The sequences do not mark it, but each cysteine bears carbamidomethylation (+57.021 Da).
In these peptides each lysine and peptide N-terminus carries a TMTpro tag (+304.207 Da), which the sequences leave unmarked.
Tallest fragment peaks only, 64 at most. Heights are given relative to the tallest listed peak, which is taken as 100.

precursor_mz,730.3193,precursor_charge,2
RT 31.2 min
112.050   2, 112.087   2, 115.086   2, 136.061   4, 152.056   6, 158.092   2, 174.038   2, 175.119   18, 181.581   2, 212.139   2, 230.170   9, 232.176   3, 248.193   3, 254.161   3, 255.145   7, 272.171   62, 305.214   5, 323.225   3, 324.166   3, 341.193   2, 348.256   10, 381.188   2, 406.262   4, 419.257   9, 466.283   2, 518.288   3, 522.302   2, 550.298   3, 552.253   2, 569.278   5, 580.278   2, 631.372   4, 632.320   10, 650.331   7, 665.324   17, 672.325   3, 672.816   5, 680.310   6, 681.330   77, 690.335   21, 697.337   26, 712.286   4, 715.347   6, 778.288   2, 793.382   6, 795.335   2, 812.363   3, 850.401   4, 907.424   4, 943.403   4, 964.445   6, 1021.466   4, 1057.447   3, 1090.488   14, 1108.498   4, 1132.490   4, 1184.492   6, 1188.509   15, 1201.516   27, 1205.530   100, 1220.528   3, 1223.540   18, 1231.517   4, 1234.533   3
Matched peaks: y1 175.119; y2 272.171; b1 419.257; b2 550.298; b3 665.324; b4 793.382; b5 850.401; b6 907.424; b7 964.445; b8 1021.466; y1-17 158.092; y2-18 254.161; y2-17 255.145; y3-98 341.193; y7-98 569.278; y8-98 697.337; y8-17 778.288; y9-98 812.363; y10-98 943.403; b9-98 1090.488; a2 522.302; prec-98^2 681.330; R-17 immonium 112.087; tag ion 305.214
Interpretation: NMDQGGGGS(+79.97)PR
Posterior probability: 0.99
Mods: phosphorylation on S9
Formula: C48[13C]7H92N17[15N]2O23PS
Calculated monoisotopic mass: 1458.6247 Da
Error: -0.5 ppm
Cleavages seen: 10 of 10
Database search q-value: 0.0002
From protein: Ubiquitin carboxyl-terminal hydrolase 24 (Usp24, B1AY13)
Location: 1932-1942
Protein's organism: Mus musculus
Observed mass: 1458.624 Da

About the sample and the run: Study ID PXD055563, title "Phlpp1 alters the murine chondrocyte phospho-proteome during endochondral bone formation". Organism: Mus musculus. Recorded for this sample: material: chondrocytes; extract: phosphopeptide enriched (Fe-NTA); fraction: 09. The enzyme used for digestion was trypsin. Which instrument? Orbitrap Fusion Lumos.